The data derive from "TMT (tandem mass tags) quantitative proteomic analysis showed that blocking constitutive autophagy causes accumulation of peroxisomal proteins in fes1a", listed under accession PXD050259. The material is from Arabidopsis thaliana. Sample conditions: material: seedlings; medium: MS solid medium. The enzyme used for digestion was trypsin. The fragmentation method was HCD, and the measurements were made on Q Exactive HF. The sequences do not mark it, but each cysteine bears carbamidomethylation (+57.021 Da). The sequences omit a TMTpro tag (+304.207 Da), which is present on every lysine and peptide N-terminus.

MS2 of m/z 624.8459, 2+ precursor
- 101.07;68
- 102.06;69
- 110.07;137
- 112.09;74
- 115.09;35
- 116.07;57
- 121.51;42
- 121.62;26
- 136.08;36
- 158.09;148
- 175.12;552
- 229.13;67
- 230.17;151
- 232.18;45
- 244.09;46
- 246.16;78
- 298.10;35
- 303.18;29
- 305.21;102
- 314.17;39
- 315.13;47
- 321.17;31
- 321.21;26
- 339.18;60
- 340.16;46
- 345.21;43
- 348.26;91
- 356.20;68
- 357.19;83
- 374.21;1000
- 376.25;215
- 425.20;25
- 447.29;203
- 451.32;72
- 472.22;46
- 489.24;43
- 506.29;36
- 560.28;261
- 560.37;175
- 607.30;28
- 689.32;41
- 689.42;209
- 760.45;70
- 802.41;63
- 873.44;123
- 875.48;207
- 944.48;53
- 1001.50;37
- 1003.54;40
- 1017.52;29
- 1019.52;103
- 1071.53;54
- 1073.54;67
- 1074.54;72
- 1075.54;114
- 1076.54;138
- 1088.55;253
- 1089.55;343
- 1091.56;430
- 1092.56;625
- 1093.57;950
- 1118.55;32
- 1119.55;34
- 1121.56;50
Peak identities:
175.12,y1 +R
246.16,y2 +A
374.21,y3 +Q
489.24,y4 +D
560.28,y5 +A
689.32,y6 +E
802.41,y7 +L
873.44,y8 +A
376.25,b1 +A
447.29,b2 +A
560.37,b3 +L
689.42,b4 +E
760.45,b5 +A
875.48,b6 +D
1003.54,b7 +Q
158.09,y1-NH3
229.13,y2-NH3
356.20,y3-H2O
357.19,y3-NH3
472.22,y4-NH3
348.26,a1
244.09,int(DQ)
314.17,int(ALE)
315.13,int(ADQ)
101.07,immonium Q
102.06,immonium E
112.09,immonium R-NH3
305.21,intact tag
Assignment: AALEADQAR
Reliability: high
Other possibilities: nothing close
Mods: only the fixed ones; Monoisotopic mass: 1247.6795 Da; Precursor error: -1.8 ppm; Matched intensity: 49%; Cleavages seen: 8 of 8; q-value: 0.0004; Precursor neutral mass: 1247.677 Da